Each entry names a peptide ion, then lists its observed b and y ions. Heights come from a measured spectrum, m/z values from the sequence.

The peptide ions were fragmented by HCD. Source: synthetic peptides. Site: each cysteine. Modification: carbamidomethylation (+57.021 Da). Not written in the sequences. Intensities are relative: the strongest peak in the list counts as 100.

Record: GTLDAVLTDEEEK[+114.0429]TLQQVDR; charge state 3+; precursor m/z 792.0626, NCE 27
[159.08,9] b2; [175.12,9] y1; [272.16,2] b3; [290.15,10] y2; [323.17,1] y5(2+);
[387.19,12] b4; [389.21,10] y3; [430.24,4] y7(2+); [458.22,14] b5; [517.27,19] y4;
[551.30,4] y8(2+); [557.29,14] b6; [615.83,2] y9(2+); [645.33,31] y5; [670.38,6] b7;
[680.35,3] y10(2+); [744.87,6] y11(2+); [758.42,17] y6; [802.38,15] y12(2+); [852.91,61] y13(2+);
[859.46,27] y7; [909.45,100] y14(2+); [958.98,49] y15(2+); [994.50,29] y16(2+); [1043.02,6] b18(2+);
[1052.01,45] y17(2+); [1100.53,1] b19(2+); [1101.60,9] y8; [1108.56,9] y18(2+); [1230.64,7] y9;
[1359.69,5] y10; [1488.73,2] y11; [1603.76,3] y12; [1704.80,3] y13

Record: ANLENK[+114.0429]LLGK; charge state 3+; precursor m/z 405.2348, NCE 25
[147.11,17] y1; [159.11,3] y3(2+); [186.09,56] b2; [204.13,100] y2; [215.65,3] y4(2+);
[299.17,9] b3; [317.22,85] y3; [336.72,9] y5(2+); [393.75,15] y6(2+); [428.21,4] b4;
[430.30,48] y4; [458.27,10] y7(2+); [514.81,58] y8(2+); [542.26,4] b5; [571.83,16] y9(2+);
[672.44,10] y5; [784.39,7] b6; [786.48,26] y6; [897.48,7] b7; [915.53,22] y7

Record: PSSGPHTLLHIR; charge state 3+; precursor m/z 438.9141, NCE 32
[175.12,49] y1; [185.09,7] b2; [282.13,11] b6(2+); [288.20,14] y2; [332.66,15] b7(2+);
[425.26,44] y3; [445.27,13] y7(2+); [493.80,11] y8(2+); [522.31,15] y9(2+); [538.35,52] y4;
[563.26,7] b6; [565.83,34] y10(2+); [609.34,100] y11(2+); [651.43,52] y5; [752.48,79] y6;
[889.54,11] y7

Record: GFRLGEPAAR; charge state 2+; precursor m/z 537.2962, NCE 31
[175.12,94] y1; [205.10,17] b2; [246.16,4] y2; [361.20,23] b3; [379.20,12] b7(2+);
[414.25,100] y4; [414.72,5] b8(2+); [435.25,11] y8(2+); [450.24,4] b9(2+); [474.28,4] b4;
[508.79,5] y9(2+); [531.30,10] b5; [543.29,6] y5; [600.31,40] y6; [660.35,88] b6;
[713.39,52] y7; [757.40,5] b7; [828.44,29] b8; [899.47,35] b9

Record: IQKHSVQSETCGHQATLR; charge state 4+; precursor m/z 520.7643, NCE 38
[175.12,56] y1; [242.15,14] b2; [288.20,11] y2; [363.21,24] y6(2+); [389.25,29] y3;
[391.72,15] y7(2+); [460.29,80] y4; [463.22,16] y12(3+); [471.73,21] y8(2+); [522.26,36] y9(2+);
[570.94,15] y15(3+); [588.35,100] y5; [594.34,4] b5; [630.29,30] y11(2+); [656.32,4] y17(3+);
[694.32,7] y12(2+); [725.41,33] y6; [782.43,67] y7; [787.37,14] y14(2+); [855.90,19] y15(2+);
[942.46,42] y8; [1043.51,29] y9; [1259.58,19] y11; [1387.64,4] y12

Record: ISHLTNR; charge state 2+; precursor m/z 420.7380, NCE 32
[175.12,17] y1; [201.12,5] b2; [289.16,2] y2; [320.68,78] y5(2+); [338.18,18] b3;
[364.20,46] y6(2+); [390.21,47] y3; [503.29,100] y4; [640.35,24] y5; [727.38,27] y6

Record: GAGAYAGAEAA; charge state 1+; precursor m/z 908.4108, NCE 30
[129.07,18] b2; [161.09,5] y2; [186.09,25] b3; [257.12,100] b4; [290.13,12] y3;
[420.19,86] b5; [489.23,39] y6; [491.22,88] b6; [548.25,38] b7; [619.28,43] b8;
[652.29,16] y7; [748.33,48] b9; [819.36,29] b10

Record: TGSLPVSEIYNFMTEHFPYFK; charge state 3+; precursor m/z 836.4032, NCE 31
[147.11,9] y1; [159.08,39] b2; [246.11,100] b3; [294.18,23] y2; [359.19,5] b4;
[419.72,2] y6(2+); [456.25,1] b5; [457.24,6] y3; [554.30,51] y4; [673.82,2] y10(2+);
[701.37,12] y5; [730.84,2] y11(2+); [812.37,5] y12(2+); [838.42,7] y6; [868.91,2] y13(2+);
[933.43,2] y14(2+); [967.47,4] y7; [976.95,8] y15(2+); [977.46,10] b17(2+); [1026.48,2] y16(2+);
[1068.51,8] y8; [1075.01,7] y17(2+); [1199.56,8] y9; [1346.62,6] y10; [1460.67,7] y11;
[1623.73,8] y12; [1736.81,2] y13

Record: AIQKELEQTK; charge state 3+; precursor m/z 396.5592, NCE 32
[147.11,65] y1; [185.13,28] b2; [248.16,62] y2; [313.19,5] b3; [376.22,31] y3;
[438.25,17] y7(2+); [502.27,8] y8(2+); [505.26,63] y4; [570.32,6] b5; [618.35,68] y5;
[747.39,100] y6; [875.48,38] y7

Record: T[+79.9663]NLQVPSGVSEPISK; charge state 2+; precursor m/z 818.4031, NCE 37
[147.11,3] y1; [234.14,19] y2; [296.06,2] b2; [347.23,2] y3; [409.15,3] b3;
[444.28,65] y4; [500.77,5] y10(2+); [573.32,5] y5; [660.36,16] y6; [759.42,2] y7;
[816.45,8] y8; [903.48,7] y9; [1000.53,100] y10; [1099.60,13] y11; [1227.66,5] y12

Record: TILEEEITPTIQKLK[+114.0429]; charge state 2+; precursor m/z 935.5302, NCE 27
[215.14,21] b2; [261.16,16] y1; [328.22,11] b3; [374.24,9] y2; [457.27,11] b4;
[502.33,15] y3; [586.31,12] b5; [630.39,12] y4; [715.35,28] b6; [743.48,6] y5;
[771.92,3] y12(2+); [828.43,18] b7; [844.53,4] y6; [885.01,1] y14(2+); [929.48,13] b8;
[941.58,100] y7; [1026.54,1] b9; [1042.63,64] y8; [1127.58,1] b10; [1155.71,21] y9;
[1240.67,1] b11; [1284.75,15] y10; [1413.79,13] y11; [1542.84,7] y12; [1609.90,4] b14;
[1655.92,4] y13